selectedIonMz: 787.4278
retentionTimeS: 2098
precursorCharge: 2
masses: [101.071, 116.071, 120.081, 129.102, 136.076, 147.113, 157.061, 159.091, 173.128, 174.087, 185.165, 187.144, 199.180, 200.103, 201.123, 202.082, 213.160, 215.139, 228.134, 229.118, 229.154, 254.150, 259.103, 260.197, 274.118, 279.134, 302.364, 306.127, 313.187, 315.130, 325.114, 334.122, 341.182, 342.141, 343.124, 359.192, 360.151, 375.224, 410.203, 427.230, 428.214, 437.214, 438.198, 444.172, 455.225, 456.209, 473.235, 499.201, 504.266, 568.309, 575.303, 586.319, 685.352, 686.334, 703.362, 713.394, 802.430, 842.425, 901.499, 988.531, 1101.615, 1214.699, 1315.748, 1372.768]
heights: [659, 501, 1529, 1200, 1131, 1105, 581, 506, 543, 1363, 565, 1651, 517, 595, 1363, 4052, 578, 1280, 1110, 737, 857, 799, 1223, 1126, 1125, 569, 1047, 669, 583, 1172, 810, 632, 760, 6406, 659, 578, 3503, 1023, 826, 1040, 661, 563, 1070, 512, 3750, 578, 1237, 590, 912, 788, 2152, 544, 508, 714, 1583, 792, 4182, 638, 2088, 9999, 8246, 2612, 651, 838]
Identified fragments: {"y1 +K": 147.113, "y2 +L": 260.197, "y3 +D": 375.224, "y4 +E": 504.266, "y5 +A": 575.303, "y6 +Q": 703.362, "y7 +V": 802.430, "y8 +V": 901.499, "y9 +S": 988.531, "y10 +I": 1101.615, "y11 +I": 1214.699, "y12 +T": 1315.748, "y13 +G": 1372.768, "b2 +NS": 202.082, "b3 +G": 259.103, "b4 +T": 360.151, "b5 +I": 473.235, "b6 +I": 586.319, "y1-H2O": 129.102, "y6-H2O": 685.352, "y6-NH3": 686.334, "b4-H2O": 342.141, "b4-NH3": 343.124, "b5-H2O": 455.225, "b5-NH3": 456.209, "b6-H2O": 568.309, "a2": 174.087, "int(IS-CO)": 173.128, "int(TI-CO)": 187.144, "int(QA)": 200.103, "int(IS)": 201.123, "int(TI)": 215.139, "int(VQ)": 228.134, "int(DL)": 229.118, "int(SGTI)": 359.192, "int(VQAE)": 428.214, "int(QAED)": 444.172, "immonium Q": 101.071}
Candidates, best first:
#1 NSGTIISVVQAEDLK: 99%
Modifications: none; Mass error: +3.3 ppm; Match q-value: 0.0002; Species: Legionella pneumophila; Specificity: one end was not made by the enzyme

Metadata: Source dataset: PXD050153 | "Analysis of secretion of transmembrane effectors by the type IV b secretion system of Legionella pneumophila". The origin of the sample is Legionella pneumophila. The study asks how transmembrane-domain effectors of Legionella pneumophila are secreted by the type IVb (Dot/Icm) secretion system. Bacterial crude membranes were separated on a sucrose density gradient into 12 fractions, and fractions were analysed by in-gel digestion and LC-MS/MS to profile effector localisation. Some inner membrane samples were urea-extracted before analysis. The protein sample was treated with trypsin for digestion. Instrument and fragmentation method: Q Exactive, HCD.